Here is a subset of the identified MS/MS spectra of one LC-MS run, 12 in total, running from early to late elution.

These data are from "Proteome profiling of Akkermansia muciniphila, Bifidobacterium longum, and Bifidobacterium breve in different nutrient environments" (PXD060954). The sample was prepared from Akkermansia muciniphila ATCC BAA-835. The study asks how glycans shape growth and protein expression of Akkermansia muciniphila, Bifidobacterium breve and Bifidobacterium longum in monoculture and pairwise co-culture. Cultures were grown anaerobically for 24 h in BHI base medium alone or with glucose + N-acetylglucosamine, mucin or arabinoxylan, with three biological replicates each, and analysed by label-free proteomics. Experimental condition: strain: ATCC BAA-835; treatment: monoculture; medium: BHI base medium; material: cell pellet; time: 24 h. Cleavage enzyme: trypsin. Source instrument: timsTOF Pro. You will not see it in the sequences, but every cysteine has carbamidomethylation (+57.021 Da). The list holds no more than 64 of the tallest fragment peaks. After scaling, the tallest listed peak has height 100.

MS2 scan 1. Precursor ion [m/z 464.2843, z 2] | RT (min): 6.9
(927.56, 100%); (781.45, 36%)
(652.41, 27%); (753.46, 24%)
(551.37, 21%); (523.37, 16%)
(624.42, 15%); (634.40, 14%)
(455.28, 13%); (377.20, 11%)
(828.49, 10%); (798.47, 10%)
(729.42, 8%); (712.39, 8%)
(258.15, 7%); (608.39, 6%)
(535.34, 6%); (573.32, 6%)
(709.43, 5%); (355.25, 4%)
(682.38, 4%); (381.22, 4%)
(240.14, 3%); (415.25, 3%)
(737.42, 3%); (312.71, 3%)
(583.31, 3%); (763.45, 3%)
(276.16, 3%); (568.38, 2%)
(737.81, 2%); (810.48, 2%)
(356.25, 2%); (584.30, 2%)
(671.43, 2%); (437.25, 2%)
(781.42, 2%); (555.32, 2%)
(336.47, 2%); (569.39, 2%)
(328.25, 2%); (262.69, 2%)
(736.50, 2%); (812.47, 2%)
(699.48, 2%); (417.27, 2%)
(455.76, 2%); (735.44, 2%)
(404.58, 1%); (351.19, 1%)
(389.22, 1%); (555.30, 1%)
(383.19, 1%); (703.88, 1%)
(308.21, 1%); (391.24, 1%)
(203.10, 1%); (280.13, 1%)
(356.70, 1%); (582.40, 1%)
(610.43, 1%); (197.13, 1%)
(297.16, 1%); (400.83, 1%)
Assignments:
276.16  y2 +EK
377.20  y3 +T
573.32  y5 +PV
729.42  y6 +R
828.49  y7 +V
355.25  b3 +VVR
551.37  b5 +PV
652.41  b6 +T
781.45  b7 +E
391.24  b7^2
258.15  y2-H2O
555.32  y5-H2O
712.39  y6-NH3
356.70  y6-NH3^2
810.48  y7-H2O
634.40  b6-H2O
763.45  b7-H2O
523.37  a5
624.42  a6
753.46  a7
455.28  precursor-H2O^2
927.56  precursor
197.13  int. PV
Ranking: {"VVRPVTEK": 0.99}
PTMs: none
Precursor mass error: -0.9 ppm
Protein's organism: Akkermansia muciniphila

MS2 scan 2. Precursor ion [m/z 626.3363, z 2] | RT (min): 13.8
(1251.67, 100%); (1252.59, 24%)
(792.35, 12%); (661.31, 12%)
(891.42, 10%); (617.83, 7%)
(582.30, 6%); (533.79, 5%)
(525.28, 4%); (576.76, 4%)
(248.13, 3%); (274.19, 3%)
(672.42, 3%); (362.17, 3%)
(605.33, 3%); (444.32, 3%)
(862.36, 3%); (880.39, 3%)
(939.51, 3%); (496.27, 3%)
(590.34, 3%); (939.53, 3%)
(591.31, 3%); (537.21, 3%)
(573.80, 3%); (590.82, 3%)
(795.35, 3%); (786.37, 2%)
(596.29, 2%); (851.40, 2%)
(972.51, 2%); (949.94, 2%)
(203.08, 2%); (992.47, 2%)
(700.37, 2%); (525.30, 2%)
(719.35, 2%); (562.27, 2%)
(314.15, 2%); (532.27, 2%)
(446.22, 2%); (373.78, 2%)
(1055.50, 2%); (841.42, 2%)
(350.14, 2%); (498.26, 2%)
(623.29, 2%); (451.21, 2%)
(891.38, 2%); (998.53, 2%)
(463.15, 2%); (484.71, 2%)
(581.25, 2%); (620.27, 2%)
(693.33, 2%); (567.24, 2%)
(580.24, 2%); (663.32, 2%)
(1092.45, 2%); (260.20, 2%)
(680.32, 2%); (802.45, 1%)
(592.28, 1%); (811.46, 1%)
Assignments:
260.20  y2 +LK
444.32  y4 +AI
672.42  y6 +ID
533.79  y9^2 +QHE
590.82  y10^2 +N
314.15  b3 +ANQ
451.21  b4 +H
580.24  b5 +E
693.33  b6 +I
992.47  b9 +DAI
525.28  y9-NH3^2
582.30  y10-NH3^2
862.36  b8-NH3
617.83  precursor-NH3^2
1251.67  precursor
Ranking: {"ANQHEIDAILK": 0.90}
PTMs: none
Precursor mass error: -3.1 ppm
Protein's organism: Akkermansia muciniphila

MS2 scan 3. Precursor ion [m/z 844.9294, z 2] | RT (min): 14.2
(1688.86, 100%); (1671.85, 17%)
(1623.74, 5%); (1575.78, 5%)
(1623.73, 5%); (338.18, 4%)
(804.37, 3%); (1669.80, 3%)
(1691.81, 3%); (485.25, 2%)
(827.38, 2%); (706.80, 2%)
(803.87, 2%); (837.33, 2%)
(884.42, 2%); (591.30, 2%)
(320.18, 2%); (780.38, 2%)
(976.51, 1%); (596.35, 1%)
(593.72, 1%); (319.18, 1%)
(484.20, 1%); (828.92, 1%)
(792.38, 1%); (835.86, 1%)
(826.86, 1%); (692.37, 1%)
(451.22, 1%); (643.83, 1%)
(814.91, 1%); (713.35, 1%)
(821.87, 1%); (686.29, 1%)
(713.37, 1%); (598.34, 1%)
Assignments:
591.30  y5
692.37  y6 +T
976.51  y9 +GNI
1575.78  y14
338.18  b3 +LHS
485.25  b4 +F
598.34  b5 +I
713.37  b6 +D
884.42  b8 +GN
643.83  b12^2
320.18  b3-H2O
1688.86  precursor
Ranking: {"LHSFIDGNITTSQQK": 0.90}
PTMs: none
Precursor mass error: -5.1 ppm
Protein's organism: Akkermansia muciniphila

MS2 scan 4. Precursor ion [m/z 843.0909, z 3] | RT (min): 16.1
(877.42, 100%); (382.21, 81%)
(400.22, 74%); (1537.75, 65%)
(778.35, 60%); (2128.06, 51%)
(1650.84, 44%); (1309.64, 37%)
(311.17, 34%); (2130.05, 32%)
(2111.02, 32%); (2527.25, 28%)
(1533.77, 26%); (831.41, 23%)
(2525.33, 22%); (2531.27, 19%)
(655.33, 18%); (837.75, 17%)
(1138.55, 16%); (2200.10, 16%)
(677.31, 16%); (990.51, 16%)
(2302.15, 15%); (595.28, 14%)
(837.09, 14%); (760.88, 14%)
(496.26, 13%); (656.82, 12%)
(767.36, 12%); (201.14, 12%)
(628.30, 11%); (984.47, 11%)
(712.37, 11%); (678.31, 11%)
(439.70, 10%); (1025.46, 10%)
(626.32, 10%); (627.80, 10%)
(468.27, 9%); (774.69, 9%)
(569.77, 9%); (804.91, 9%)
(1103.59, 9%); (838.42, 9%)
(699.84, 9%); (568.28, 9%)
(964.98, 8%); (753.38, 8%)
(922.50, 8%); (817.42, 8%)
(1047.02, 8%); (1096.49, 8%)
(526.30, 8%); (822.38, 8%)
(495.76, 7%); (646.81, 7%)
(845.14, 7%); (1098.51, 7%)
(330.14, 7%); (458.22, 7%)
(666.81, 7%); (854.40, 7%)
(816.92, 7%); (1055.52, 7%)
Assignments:
677.31  y6
778.35  y7 +T
877.42  y8 +V
990.51  y9 +I
495.76  y9^2
1103.59  y10 +L
1533.77  y15
831.41  y16^2 +Q
2128.06  y22
400.22  b4
655.33  b7 +PGT
712.37  b8 +G
1537.75  b17
1650.84  b18 +I
2111.02  y22-NH3
1055.52  y22-H2O^2
311.17  b3-H2O
382.21  b4-H2O
837.09  precursor-H2O^3
2527.25  precursor
Ranking: {"NLTAPGTGPGQTGTGNLIVTNTAEDK": 0.90}
PTMs: none
Precursor mass error: -2.1 ppm
Protein's organism: Akkermansia muciniphila

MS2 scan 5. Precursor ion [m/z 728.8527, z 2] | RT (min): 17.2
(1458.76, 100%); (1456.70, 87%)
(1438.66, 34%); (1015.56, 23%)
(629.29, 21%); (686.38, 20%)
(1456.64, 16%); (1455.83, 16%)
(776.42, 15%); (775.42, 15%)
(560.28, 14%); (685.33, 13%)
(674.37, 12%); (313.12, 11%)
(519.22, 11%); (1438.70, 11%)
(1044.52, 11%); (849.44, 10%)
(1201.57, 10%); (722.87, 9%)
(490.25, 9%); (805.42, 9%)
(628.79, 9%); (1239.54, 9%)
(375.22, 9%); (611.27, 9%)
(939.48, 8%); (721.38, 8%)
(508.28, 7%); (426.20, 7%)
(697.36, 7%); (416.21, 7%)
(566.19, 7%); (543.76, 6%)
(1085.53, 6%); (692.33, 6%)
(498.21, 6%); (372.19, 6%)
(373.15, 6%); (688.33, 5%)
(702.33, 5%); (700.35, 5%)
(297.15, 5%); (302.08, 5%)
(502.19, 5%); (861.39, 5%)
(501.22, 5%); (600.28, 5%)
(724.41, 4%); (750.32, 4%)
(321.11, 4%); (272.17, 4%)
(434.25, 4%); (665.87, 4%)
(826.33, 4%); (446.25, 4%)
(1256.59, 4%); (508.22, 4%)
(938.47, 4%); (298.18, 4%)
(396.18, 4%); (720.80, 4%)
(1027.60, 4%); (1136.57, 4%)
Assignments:
375.22  y3 +LDK
490.25  y4 +D
674.37  y6 +LA
775.42  y7 +T
938.47  y8 +Y
1085.53  y9 +M[+15.9949]
600.28  y10^2 +N
1256.59  y11 +G
628.79  y11^2
685.33  y12^2 +L
372.19  b4
519.22  b5 +M[+15.9949]
1239.54  y11-NH3
501.22  b5-H2O
502.19  b5-NH3
1456.70  precursor
Ranking: {"SLGNM[+15.9949]YTLADLDK": 0.99}
PTMs: oxidation on M5
Precursor mass error: -0.5 ppm
Protein's organism: Akkermansia muciniphila

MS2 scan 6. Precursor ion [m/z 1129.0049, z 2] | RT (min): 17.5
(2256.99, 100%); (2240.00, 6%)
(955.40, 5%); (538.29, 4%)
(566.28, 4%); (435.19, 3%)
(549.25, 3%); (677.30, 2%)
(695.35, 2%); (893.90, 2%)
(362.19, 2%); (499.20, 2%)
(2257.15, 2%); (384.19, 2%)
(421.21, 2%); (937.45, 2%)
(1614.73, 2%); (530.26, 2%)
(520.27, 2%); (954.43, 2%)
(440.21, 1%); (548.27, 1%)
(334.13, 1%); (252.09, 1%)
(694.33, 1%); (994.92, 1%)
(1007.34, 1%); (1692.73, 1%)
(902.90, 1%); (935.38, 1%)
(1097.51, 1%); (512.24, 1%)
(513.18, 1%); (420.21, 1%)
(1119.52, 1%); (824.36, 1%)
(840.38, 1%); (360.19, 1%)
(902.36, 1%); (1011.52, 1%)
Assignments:
420.21  y4
549.25  y5 +E
677.30  y6 +Q
840.38  y7 +Y
955.40  y8 +D
902.90  y16^2
566.28  b5
694.33  b7 +GA
893.90  y16-H2O^2
435.19  b4-H2O
548.27  b5-H2O
937.45  b9-H2O
538.29  a5
2256.99  precursor
Ranking: {"YSTTLGANFSM[+15.9949]IDYQEDSAK": 0.90}
PTMs: oxidation on M11
Precursor mass error: +2.7 ppm
Protein's organism: Akkermansia muciniphila

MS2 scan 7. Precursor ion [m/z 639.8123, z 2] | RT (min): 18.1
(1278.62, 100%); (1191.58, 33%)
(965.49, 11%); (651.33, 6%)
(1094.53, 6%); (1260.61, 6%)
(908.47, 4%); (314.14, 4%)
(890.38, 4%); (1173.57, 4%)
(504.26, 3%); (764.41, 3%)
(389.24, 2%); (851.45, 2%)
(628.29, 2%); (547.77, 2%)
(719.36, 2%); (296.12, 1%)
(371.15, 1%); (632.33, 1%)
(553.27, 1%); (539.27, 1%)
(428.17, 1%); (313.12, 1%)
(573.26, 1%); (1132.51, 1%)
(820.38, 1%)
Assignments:
389.24  y3 +LEK
504.26  y4 +D
651.33  y5 +F
764.41  y6 +L
851.45  y7 +S
908.47  y8 +G
965.49  y9 +G
1094.53  y10 +E
547.77  y10^2
1191.58  y11 +P
314.14  b3 +SPE
371.15  b4 +G
428.17  b5 +G
628.29  b7 +SL
890.38  b9 +FD
1132.51  b11 +LE
1173.57  y11-H2O
296.12  b3-H2O
1278.62  precursor
Ranking: {"SPEGGSLFDLEK": 0.99}
PTMs: none
Precursor mass error: -3.0 ppm
Protein's organism: Akkermansia muciniphila

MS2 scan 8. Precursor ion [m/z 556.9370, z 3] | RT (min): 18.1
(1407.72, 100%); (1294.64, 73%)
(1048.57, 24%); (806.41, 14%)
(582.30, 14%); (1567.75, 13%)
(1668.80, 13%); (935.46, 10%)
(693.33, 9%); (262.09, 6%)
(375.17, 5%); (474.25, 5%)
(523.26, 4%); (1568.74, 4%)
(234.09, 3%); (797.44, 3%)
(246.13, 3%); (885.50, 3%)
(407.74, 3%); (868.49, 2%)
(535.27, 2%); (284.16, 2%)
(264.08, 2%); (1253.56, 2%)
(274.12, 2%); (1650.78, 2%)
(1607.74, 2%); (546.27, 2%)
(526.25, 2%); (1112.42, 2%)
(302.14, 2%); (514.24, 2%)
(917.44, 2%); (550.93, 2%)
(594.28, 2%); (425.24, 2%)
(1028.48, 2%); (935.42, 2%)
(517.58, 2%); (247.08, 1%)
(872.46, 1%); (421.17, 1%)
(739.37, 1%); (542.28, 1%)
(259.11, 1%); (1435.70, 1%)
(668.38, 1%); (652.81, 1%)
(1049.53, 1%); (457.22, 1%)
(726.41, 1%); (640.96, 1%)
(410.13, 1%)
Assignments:
474.25  y4
407.74  y7^2 +ALR
885.50  y8 +A
1048.57  y9 +Y
582.30  y10^2 +D
1294.64  y11 +M
1407.72  y12 +L
1567.75  y13 +C
523.26  y13^3
262.09  b2 +TC
375.17  b3 +L
457.22  y4-NH3
726.41  y6-NH3
797.44  y7-NH3
234.09  a2
550.93  precursor-H2O^3
1668.80  precursor
274.12  int. CL
410.13  int. MDY
421.17  int. DYAA
Ranking: {"TCLMDYAALRPAMR": 0.99}
PTMs: only the fixed ones
Precursor mass error: -3.2 ppm
Protein's organism: Akkermansia muciniphila

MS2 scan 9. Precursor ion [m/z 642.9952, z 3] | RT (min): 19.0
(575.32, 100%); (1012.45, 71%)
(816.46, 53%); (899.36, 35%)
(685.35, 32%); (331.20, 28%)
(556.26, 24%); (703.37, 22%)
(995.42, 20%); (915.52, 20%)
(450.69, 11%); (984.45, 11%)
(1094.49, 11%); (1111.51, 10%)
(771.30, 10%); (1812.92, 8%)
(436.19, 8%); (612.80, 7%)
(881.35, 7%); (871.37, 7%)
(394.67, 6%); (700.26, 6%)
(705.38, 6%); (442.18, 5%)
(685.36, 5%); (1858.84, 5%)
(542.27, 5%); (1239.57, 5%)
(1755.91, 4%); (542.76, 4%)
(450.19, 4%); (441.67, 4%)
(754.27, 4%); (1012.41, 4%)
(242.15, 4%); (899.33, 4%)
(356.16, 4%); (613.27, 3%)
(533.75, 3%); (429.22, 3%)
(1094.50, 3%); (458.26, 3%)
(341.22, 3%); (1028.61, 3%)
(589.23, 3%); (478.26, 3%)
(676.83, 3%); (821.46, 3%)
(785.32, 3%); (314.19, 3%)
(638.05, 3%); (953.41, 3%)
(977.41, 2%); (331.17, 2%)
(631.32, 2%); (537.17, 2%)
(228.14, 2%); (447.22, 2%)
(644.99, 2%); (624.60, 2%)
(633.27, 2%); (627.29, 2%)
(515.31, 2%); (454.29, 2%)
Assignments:
331.20  y3 +PSK
478.26  y4 +F
575.32  y5 +P
703.37  y6 +Q
816.46  y7 +L
915.52  y8 +V
458.26  y8^2
1028.61  y9 +L
1755.91  y15
1812.92  y16 +G
700.26  b6
771.30  b7 +A
899.36  b8 +Q
450.19  b8^2
1012.45  b9 +L
1111.51  b10 +V
556.26  b10^2
612.80  b11^2 +L
676.83  b12^2 +Q
685.36  y6-H2O
754.27  b7-NH3
881.35  b8-H2O
441.67  b8-NH3^2
995.42  b9-NH3
1094.49  b10-NH3
871.37  a8
984.45  a9
341.22  int. QLV
Ranking: {"NGDFHEAQLVLQPFPSK": 0.99}
PTMs: none
Precursor mass error: +0.1 ppm
Protein's organism: Akkermansia muciniphila

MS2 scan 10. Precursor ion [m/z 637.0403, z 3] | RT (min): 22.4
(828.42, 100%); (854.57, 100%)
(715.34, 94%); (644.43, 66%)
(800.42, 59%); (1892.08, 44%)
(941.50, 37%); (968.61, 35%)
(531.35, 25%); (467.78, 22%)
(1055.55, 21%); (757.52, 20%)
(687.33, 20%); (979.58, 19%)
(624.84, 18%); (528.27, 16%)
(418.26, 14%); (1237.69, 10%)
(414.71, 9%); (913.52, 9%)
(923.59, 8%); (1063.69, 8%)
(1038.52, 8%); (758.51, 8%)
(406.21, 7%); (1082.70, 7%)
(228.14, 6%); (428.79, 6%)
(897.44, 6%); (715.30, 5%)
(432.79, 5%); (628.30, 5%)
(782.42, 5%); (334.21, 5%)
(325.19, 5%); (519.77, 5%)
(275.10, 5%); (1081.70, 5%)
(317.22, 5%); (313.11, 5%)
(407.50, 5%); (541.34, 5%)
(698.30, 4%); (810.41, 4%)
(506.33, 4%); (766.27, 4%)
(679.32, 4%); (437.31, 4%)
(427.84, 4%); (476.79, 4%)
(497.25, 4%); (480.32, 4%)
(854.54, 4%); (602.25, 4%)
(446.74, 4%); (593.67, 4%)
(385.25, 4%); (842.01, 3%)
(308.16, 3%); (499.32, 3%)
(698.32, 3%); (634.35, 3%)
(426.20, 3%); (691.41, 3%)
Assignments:
317.22  y3 +GIK
418.26  y4 +T
531.35  y5 +L
644.43  y6 +I
757.52  y7 +I
854.57  y8 +P
968.61  y9 +N
1081.70  y10 +I
541.34  y10^2
628.30  b5
715.34  b6 +S
828.42  b7 +I
414.71  b7^2
941.50  b8 +I
1055.55  b9 +N
528.27  b9^2
1063.69  y10-H2O
698.30  b6-NH3
810.41  b7-H2O
1038.52  b9-NH3
624.84  b11-NH3^2
800.42  a7
385.25  int. ILTG
437.31  int. PIIL
Ranking: {"IDRENSIINPIILTGIK": 0.99}
PTMs: none
Precursor mass error: -2.8 ppm
Protein's organism: Akkermansia muciniphila

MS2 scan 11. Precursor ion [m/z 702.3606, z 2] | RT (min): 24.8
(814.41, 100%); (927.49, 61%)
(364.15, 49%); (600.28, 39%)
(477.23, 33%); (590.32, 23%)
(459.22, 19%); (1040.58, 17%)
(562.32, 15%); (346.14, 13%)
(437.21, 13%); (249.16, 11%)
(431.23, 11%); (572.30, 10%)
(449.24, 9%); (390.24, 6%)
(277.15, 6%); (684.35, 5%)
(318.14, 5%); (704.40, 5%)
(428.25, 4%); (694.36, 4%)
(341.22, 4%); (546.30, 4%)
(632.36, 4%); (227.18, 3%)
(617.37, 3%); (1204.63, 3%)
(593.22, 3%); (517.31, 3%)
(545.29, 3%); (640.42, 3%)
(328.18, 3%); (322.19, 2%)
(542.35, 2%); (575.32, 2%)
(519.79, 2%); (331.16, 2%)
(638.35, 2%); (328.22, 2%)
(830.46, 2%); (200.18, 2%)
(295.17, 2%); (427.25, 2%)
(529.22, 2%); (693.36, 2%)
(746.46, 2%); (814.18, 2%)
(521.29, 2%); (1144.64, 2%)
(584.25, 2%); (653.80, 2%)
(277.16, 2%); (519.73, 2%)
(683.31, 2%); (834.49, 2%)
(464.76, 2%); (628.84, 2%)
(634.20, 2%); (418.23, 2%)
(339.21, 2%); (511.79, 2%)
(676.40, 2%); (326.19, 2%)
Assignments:
437.21  y3 +FDR
600.28  y4 +Y
814.41  y6 +LT
927.49  y7 +L
1040.58  y8 +L
364.15  b3 +EAY
477.23  b4 +L
590.32  b5 +L
683.31  y5-H2O
511.79  y8-H2O^2
628.84  y10-H2O^2
346.14  b3-H2O
459.22  b4-H2O
572.30  b5-H2O
449.24  a4
562.32  a5
693.36  precursor-H2O^2
227.18  int. LL
249.16  int. YL-CO
277.16  int. YL
390.24  int. YLL
Ranking: {"EAYLLLTYFDR": 0.99}
PTMs: none
Precursor mass error: -4.7 ppm
Protein's organism: Akkermansia muciniphila

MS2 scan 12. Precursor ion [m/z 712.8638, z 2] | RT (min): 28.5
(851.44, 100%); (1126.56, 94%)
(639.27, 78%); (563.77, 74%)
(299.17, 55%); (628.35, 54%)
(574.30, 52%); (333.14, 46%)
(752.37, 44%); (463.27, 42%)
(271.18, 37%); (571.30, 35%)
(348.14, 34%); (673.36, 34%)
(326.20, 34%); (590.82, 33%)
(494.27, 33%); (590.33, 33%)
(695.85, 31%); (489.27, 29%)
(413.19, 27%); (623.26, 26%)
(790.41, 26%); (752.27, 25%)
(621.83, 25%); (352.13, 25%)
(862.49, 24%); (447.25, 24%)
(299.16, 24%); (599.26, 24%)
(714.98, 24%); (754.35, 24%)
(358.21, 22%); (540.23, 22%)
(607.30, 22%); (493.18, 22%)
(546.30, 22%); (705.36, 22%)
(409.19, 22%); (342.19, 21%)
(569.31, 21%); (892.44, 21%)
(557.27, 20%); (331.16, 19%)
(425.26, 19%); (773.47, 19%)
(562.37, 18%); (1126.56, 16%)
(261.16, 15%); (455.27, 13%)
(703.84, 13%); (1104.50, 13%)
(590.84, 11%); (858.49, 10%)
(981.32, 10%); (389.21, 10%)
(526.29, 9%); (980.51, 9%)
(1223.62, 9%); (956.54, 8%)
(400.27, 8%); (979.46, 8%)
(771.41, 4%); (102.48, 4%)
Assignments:
409.19  y3 +MMK
639.27  y5 +TE
752.37  y6 +I
851.44  y7 +V
1126.56  y9 +FQ
299.17  b3 +NAL
574.30  b5 +FQ
673.36  b6 +V
557.27  b5-NH3
271.18  a3
546.30  a5
493.18  int. TEMM
Ranking: {"NALFQVITEMMK": 0.90}
PTMs: none
Precursor mass error: -5.1 ppm
Protein's organism: Akkermansia muciniphila